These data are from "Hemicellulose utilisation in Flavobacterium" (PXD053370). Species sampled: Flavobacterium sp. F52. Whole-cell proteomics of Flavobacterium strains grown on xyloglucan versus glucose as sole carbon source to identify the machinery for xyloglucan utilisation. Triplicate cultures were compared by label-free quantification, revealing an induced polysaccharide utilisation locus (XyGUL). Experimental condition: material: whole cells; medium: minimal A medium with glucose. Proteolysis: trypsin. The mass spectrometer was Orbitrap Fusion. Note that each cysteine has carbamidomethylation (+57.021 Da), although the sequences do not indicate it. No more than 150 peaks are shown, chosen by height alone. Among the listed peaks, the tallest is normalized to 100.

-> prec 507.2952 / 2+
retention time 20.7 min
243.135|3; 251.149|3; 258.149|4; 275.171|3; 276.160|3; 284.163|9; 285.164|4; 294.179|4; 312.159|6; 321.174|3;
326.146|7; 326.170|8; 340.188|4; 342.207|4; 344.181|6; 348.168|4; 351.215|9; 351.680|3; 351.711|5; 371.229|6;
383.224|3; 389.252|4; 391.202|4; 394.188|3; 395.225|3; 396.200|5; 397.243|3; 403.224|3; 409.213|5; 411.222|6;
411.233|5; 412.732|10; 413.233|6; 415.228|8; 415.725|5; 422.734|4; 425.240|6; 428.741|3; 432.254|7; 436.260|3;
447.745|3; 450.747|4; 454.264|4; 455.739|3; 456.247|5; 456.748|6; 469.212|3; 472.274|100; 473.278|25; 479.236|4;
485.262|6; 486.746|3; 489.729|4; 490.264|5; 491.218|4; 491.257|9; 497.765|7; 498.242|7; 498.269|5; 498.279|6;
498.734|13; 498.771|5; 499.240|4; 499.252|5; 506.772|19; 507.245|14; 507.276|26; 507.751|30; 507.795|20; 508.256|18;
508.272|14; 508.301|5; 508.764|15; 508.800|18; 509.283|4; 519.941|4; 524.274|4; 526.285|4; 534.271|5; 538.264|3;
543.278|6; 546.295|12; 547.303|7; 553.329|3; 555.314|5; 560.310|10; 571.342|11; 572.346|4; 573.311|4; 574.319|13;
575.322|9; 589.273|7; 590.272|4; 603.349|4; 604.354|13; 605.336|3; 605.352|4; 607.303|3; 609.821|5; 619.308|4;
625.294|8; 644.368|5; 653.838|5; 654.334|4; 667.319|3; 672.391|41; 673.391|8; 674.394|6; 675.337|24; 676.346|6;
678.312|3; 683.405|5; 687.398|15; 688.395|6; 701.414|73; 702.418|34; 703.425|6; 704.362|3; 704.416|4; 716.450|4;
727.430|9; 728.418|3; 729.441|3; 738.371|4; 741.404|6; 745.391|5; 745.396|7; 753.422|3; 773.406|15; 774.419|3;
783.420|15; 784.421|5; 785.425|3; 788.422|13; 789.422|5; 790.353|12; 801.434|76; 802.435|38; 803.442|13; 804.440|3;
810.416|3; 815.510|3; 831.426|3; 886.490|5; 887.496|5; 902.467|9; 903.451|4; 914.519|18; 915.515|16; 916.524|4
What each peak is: 472.27 -> y4, 571.34 -> y5, 672.39 -> y6, 801.43 -> y7, 914.52 -> y8, 454.26 -> y4-H2O, 553.33 -> y5-H2O, 783.42 -> y7-H2O, 425.24 -> b4-H2O, 326.17 -> int PVE, 344.18 -> int LET, 397.24 -> int TVPV, 473.28 -> y4 iso1, 572.35 -> y5 iso1, 673.39 -> y6 iso1, 674.39 -> y6 iso2, 784.42 -> y7-H2O iso1, 785.43 -> y7-H2O iso2, 802.44 -> y7 iso1, 803.44 -> y7 iso2, 804.44 -> y7 iso3, 915.52 -> y8 iso1, 916.52 -> y8 iso2
Call: VLETVPVEK
Confidence in the match: tentative, 50%
Competing matches: VIETVPVEK [tentative, 50%]
I/L variants: identical fragment masses.
Observed mass: 1012.576 Da